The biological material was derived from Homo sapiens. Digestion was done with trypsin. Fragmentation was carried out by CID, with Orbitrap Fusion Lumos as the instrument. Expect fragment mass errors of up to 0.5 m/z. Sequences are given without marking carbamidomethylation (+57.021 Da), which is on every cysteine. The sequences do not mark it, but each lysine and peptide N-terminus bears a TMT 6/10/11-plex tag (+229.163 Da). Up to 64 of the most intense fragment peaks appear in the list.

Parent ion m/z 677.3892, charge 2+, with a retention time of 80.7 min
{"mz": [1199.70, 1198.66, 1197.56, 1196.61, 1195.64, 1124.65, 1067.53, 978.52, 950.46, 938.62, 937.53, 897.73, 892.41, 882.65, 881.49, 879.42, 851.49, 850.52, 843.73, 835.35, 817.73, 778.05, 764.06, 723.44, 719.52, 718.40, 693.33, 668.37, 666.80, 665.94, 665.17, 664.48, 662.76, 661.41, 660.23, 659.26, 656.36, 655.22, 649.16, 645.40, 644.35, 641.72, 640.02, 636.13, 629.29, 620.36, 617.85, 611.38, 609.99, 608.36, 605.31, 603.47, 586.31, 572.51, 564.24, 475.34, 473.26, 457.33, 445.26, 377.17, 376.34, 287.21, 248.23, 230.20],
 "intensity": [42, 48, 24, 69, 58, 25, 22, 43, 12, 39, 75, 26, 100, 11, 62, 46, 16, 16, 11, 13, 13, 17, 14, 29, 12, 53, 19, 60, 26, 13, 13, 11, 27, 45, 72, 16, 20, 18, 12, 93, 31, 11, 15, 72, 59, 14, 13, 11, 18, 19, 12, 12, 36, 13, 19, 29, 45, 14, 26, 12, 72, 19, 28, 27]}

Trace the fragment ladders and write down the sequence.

Precursor at m/z 677.3892 and 2+, hence neutral mass 1352.764 Da.

y series, read from the C-terminus, starting from water plus a proton (19.018):
y1 376.34: +357.32 = K(+229.16)
y2 475.34: +99.00 = V
y4 718.40: +243.06 = tentatively D + Q, or E + N, or G + W, or R + S, order unknown
y5 881.49: +163.09 = Y
y6 1067.53: +186.04 = W
MH+ minus the last y ion: 286.24 = G with the terminal +229.16

The b series is read from the N-terminus and starts from a proton (1.007):
b1 287.21: +286.20 = G with the terminal +229.16
b2 473.26: +186.05 = W
b4 693.33: +220.07 = tentatively G + Y, order unknown
b5 879.42: +186.09 = W
b6 978.52: +99.10 = V
Step from the last b ion to MH+ less water: 357.24 = K(+229.16)

Joining the ladders at b 693.33 and y 718.40: 56.95 = G

matched_peptide = GWYGWVK; calculated_mass = 1352.765 Da.

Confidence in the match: 99%
Annotated peaks:
mz,ion
376.34,y(1)
475.34,y(2)
718.40,y(4)
881.49,y(5)
1067.53,y(6)
287.21,b(1)
473.26,b(2)
693.33,b(4)
879.42,b(5)
978.52,b(6)
457.33,y(2)-18
644.35,y(3)-17
445.26,a(2)
608.36,a(3)
950.46,a(6)
668.37,prec-18(2+)
377.17,y(1)+i
719.52,y(4)+i
882.65,y(5)+i